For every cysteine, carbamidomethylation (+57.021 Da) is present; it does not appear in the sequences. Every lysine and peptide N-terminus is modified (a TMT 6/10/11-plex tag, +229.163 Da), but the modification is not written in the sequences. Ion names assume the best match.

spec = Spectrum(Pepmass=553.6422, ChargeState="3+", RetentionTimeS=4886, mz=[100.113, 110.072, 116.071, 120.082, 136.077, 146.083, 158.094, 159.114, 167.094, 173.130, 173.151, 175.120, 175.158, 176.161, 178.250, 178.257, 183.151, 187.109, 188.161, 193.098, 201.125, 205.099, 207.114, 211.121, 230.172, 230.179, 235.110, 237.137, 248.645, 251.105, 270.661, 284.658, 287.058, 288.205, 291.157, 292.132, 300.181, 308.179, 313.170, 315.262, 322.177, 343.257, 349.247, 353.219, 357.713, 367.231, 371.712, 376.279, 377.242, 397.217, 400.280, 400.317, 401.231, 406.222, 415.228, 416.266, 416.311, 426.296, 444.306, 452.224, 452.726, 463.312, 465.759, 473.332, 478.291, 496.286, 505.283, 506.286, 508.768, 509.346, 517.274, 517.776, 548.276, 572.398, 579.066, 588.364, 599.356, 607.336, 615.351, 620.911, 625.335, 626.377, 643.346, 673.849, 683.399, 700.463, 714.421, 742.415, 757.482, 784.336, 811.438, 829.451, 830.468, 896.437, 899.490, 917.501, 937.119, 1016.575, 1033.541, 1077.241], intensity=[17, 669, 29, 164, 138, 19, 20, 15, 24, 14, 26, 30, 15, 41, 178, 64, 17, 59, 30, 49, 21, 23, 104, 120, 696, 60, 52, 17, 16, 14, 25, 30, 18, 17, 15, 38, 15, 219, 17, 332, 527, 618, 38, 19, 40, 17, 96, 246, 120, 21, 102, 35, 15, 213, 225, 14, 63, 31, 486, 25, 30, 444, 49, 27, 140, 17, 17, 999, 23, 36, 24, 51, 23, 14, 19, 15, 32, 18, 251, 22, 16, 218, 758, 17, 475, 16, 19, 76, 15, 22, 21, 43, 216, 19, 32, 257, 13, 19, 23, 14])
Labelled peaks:
y1 +K 376.279
y2 +S 463.312
y3 +Y 626.377
y4 +G 683.399
y5 +F 830.468
y6 +S 917.501
y7 +V 1016.575
b1 +F 377.242
b2 +E 506.286
b3 +H 643.346
b3 2+ 322.177
b4 +V 742.415
b4 2+ 371.712
b5 +S 829.451
b5 2+ 415.228
b7 +FG 1033.541
b7 2+ 517.274
y6-H2O 899.490
b3-H2O 625.335
b3-H2O 2+ 313.170
b5-H2O 811.438
b5-H2O 2+ 406.222
a1 349.247
a2 478.291
a3 615.351
a4 714.421
internal VS-CO 159.114
internal VS 187.109
internal FG 205.099
internal SF-CO 207.114
internal SF 235.110
internal HV 237.137
internal YS 251.105
internal SFG 292.132
imm H 110.072
imm F 120.082
imm Y 136.077
tag ion 230.172
Best candidate: FEHVSFGYSK (99%)
Modifications: only the fixed ones; Calculated mass: 1657.8870 Da; Matched intensity: 68%; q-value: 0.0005; Neutral mass: 1657.905 Da; Residues whose order the peaks leave open: none

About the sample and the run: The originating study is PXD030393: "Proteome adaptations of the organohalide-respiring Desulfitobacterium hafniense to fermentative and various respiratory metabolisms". Source organism: Desulfitobacterium hafniense DCB-2. Sample details: strain: DCB-2; material: cells; extract: OFF-Gel peptide fraction; fraction: 09. For digestion, trypsin was used. For these measurements the instrument was Orbitrap Fusion Lumos and fragmentation was done by HCD.